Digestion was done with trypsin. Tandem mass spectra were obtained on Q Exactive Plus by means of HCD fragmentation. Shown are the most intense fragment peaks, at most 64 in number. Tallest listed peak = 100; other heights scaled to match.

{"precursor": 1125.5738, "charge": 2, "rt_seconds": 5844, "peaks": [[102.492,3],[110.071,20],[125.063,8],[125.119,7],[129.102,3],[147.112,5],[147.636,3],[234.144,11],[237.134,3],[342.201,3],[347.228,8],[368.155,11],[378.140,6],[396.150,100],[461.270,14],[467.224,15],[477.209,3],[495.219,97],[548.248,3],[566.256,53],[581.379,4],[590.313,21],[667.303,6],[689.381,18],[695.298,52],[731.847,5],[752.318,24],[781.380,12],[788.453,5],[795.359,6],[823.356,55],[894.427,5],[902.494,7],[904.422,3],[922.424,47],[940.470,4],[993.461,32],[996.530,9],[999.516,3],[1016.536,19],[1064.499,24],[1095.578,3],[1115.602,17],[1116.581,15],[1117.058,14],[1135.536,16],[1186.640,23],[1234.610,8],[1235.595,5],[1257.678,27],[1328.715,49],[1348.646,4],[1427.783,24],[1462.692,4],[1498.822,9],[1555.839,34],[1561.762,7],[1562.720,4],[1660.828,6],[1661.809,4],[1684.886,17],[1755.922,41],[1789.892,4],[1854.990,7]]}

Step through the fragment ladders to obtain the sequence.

The precursor at m/z 1125.5738 with charge 2+ has a neutral mass of 2249.133 Da.

y series (read from the C-terminus; start 19.018, water plus a proton):
y1 147.112: +128.094 = K
y2 234.144: +87.032 = S
y3 347.228: +113.084 = L/I
y4 461.270: +114.042 = N
y5 590.313: +129.043 = E
y6 689.381: +99.068 = V
y7 788.453: +99.072 = V
y8 902.494: +114.041 = N
y9 1016.536: +114.042 = N
y10 1115.602: +99.066 = V
y11 1186.640: +71.038 = A
y12 1257.678: +71.038 = A
y13 1328.715: +71.037 = A
y14 1427.783: +99.068 = V
y15 1498.822: +71.039 = A
y16 1555.839: +57.017 = G
y17 1684.886: +129.047 = E
y18 1755.922: +71.036 = A
y19 1854.990: +99.068 = V
Gap between the last y ion and the whole peptide (MH+): 395.15 = a gap of unknown composition

b series | from N-terminus | start H+ (1.007):
b ion 396.150: +395.143 = a gap of unknown composition
b ion 495.219: +99.069 = V
b ion 566.256: +71.037 = A
b ion 695.298: +129.042 = E
b ion 752.318: +57.020 = G
b ion 823.356: +71.038 = A
b ion 922.424: +99.068 = V
b ion 993.461: +71.037 = A
b ion 1064.499: +71.038 = A
b ion 1135.536: +71.037 = A
b ion 1234.610: +99.074 = V
b ion 1348.646: +114.036 = N
b ion 1462.692: +114.046 = N
b ion 1561.762: +99.070 = V
b ion 1660.828: +99.066 = V

Reading, N- to C-terminus: <395.143>VAEGAVAAAVNNVVENLSK (unresolved stretches are given as masses). I and L are not distinguished.

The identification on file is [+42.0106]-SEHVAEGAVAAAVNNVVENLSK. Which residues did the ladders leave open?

[+42.0106]-SEH weighs 395.144, for the gap of 395.143.
Whole peptide: calculated 2249.129 Da, measured 2249.133.

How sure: 0.99
What each peak is: 396.150: b3, 495.219: b4, 823.356: b8, 566.256: b5, 695.298: b6, 1328.715: y13, 922.424: b9, 1755.922: y18, 1555.839: y16, 993.461: b10, 1257.678: y12, 752.318: b7, 1427.783: y14, 1064.499: b11, 1186.640: y11, 590.313: y5, 110.071: imm(H), 1016.536: y9, 689.381: y6, 1115.602: y10, 1684.886: y17, 1135.536: b12, 467.224: a4, 461.270: y4, 1117.058: parent-NH3²⁺, 781.380: b16²⁺, 368.155: a3, 234.144: y2, 1498.822: y15, 996.530: y20²⁺, 1234.610: b13, 347.228: y3, 1561.762: b16, 1854.990: y19, 902.494: y8, 1660.828: b17, 378.140: b3-H2O, 795.359: a8, 667.303: a6, 731.847: b15²⁺, 147.112: y1, 788.453: y7, 894.427: a9, 1348.646: b14, 1462.692: b15, 237.134: internal HV, 477.209: b4-H2O, 999.516: y9-NH3, 129.102: y1-H2O, 904.422: b9-H2O, 548.248: b5-H2O